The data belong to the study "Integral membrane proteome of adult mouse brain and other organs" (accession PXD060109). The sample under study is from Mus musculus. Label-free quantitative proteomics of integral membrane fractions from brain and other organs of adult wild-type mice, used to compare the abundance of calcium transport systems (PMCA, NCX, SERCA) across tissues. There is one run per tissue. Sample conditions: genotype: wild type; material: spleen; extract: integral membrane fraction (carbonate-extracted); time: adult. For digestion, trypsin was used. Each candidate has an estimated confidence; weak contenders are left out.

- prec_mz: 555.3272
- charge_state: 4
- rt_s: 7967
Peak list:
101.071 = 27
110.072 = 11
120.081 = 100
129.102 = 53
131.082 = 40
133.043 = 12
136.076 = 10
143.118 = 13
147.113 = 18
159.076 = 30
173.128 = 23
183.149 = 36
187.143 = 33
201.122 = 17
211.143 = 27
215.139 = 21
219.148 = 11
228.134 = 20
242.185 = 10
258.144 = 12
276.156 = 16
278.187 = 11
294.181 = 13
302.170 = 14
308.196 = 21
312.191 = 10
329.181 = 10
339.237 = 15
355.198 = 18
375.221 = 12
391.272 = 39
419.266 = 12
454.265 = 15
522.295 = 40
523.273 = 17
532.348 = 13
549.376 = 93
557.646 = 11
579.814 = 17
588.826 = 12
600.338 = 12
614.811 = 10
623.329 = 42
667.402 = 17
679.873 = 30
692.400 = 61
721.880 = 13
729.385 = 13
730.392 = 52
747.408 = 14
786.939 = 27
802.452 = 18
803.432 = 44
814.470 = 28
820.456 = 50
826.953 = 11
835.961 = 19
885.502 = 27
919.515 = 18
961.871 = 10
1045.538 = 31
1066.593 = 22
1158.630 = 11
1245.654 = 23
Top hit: KLPPLPLTLSLC[Carbamidomethyl]AFLNHRK [confident]
Chemical formula: C103H172N28O24S
Calculated monoisotopic mass: 2217.2820 Da
Error: -1.0 ppm
Cleavages seen: 13 of 18
Protein: Mitochondrial import receptor subunit TOM40 homolog (Tomm40, Q9QYA2)
Location: 331-349
Observed mass: 2217.280 Da
Order not shown by the fragments: K1-L2, P4-L5, L15-R18
Peak annotations: 110.072 (H immonium), 120.081 (F immonium), 129.102 (y1-H2O), 133.043 (C(cam) immonium), 147.113 (y1), 173.128 (LS-CO internal), 183.149 (LP-CO internal), 187.143 (LT-CO internal), 201.122 (LS internal), 211.143 (LP internal), 215.139 (LT internal), 228.134 (LN internal), 242.185 (b2), 294.181 (PLT-H2O internal), 302.170 (TLS internal), 308.196 (LPP internal), 312.191 (PLT internal), 339.237 (b3), 419.266 (b4-NH3), 523.273 (y8²⁺), 532.348 (b5-NH3), 549.376 (b5), 579.814 (y9²⁺), 614.811 (y10-NH3²⁺), 623.329 (y10²⁺), 667.402 (y5), 679.873 (y11²⁺), 721.880 (y12-NH3²⁺), 730.392 (y12²⁺), 786.939 (y13²⁺), 814.470 (y6), 826.953 (y14-NH3²⁺), 885.502 (y7), 1045.538 (y8), 1158.630 (y9), 1245.654 (y10)
Probably co-isolated: SALTVQFVQGIFVEK (3+), giving 159.076 (b2), 276.156 (y2), 375.221 (y3), 522.295 (y4), 600.338 (b6), 692.400 (y6), 747.408 (b7), 820.456 (y7), 1066.593 (y9)